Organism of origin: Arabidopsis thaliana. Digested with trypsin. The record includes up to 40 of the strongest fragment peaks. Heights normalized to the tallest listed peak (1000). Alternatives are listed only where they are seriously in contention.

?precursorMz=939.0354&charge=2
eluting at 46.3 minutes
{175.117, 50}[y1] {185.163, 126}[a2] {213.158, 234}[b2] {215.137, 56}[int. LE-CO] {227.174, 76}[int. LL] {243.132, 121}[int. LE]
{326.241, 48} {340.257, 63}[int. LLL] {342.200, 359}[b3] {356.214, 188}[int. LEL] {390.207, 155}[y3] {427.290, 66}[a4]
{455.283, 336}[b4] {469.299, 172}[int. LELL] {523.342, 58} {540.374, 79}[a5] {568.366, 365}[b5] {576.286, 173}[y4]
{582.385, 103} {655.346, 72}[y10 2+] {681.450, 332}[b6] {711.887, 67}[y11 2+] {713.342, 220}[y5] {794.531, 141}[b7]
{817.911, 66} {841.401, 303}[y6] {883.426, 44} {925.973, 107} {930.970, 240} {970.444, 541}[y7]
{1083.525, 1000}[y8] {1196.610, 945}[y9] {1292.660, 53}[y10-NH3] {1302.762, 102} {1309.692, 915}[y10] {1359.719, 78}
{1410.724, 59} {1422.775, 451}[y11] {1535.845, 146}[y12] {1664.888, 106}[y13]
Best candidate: VLELLLILEQHWSQR
Assignment confidence: near certain, 99%
Mods: none
Formula: C87H141N23O23
Theoretical neutral mass: 1876.0571 Da
Intensity explained: 90%
Cleavages seen: 12 of 14
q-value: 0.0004
Measured neutral mass: 1876.056 Da